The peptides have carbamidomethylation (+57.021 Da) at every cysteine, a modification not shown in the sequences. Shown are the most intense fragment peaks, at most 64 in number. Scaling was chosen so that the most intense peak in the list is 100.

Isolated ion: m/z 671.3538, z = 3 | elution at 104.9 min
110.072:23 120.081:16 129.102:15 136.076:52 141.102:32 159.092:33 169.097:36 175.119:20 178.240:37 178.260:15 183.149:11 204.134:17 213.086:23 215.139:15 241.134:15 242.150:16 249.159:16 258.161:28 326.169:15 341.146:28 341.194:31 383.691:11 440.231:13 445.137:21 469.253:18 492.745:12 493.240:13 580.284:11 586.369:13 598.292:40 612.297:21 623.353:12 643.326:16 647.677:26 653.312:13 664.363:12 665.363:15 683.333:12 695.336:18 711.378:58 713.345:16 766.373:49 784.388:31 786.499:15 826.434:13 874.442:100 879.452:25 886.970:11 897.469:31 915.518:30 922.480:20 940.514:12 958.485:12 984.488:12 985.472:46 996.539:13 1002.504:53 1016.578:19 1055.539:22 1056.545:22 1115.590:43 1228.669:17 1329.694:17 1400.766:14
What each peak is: 204.134: y2, 341.194: y3, 469.253: y4, 598.292: y5, 711.378: y6, 874.442: y7, 1002.504: y8, 1115.590: y9, 1228.669: y10, 665.363: y11²⁺, 1400.766: y12, 886.970: y16²⁺, 922.480: y17²⁺, 647.677: y18³⁺, 169.097: b2, 612.297: b7, 683.333: b8, 784.388: b9, 897.469: b10, 129.102: y1-H2O, 580.284: y5-H2O, 984.488: y8-H2O, 985.472: y8-NH3, 492.745: y8-H2O²⁺, 493.240: y8-NH3²⁺, 766.373: b9-H2O, 879.452: b10-H2O, 141.102: a2, 215.139: TL internal, 242.150: LQ internal, 341.146: PAGD internal, 110.072: imm H, 136.076: imm Y
Sequence: APAGDSLATLLQYLEQHGK
Certainty: 99%
Mods: none
Elemental formula: C89H142N24O29
Precursor mass error: +1.1 ppm
Matched intensity: 63%
Bond coverage: 14 of 18
Protein's organism: Moorella thermoacetica
Neutral mass: 2011.040 Da
Order not shown by the fragments: G4-L7, G18-K19

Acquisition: This one is from Moorella thermoacetica ATCC 39073. Sample details: strain: ATCC 39073. Protein digestion was performed with trypsin. The fragmentation method was HCD, and the measurements were made on Orbitrap Fusion Lumos.